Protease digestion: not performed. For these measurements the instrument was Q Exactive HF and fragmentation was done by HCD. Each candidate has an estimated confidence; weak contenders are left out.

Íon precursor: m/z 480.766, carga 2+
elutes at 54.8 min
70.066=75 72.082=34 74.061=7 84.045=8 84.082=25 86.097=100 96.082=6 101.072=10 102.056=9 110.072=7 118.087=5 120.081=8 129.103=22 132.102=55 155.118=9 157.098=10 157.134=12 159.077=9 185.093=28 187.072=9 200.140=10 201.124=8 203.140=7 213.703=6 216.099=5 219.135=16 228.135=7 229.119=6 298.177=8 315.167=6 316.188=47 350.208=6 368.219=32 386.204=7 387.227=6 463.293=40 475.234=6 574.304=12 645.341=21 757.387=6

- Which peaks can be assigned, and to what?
  132.102  y1 +L
219.135  y2 +S
316.188  y3 +P
387.227  y4 +A
475.234  b4
574.304  b5 +V
645.341  b6 +A
201.124  y2-H2O
298.177  y3-H2O
229.119  b4-H2O++
157.098  int(PS-CO)
185.093  int(PS)
200.140  int(QV-CO)
216.099  int(SQ)
228.135  int(QV)
315.167  int(SQV)
386.204  int(SQVA)
70.066  immonium P
72.082  immonium V
84.045  immonium Q-NH3
84.082  immonium K-NH3
86.097  immonium L/I
101.072  immonium Q

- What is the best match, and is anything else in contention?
  KMSQVAPSL, almost certain, 99%

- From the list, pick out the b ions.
  b4, b5 and b6.

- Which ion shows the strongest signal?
  Assignment for m/z 86.097: immonium L/I, i.e. the immonium ion of leucine or isoleucine.

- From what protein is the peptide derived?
  Nucleolar protein 56 (NOP56, O00567), residues 288 to 296.

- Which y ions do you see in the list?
  y1, y2, y3 and y4.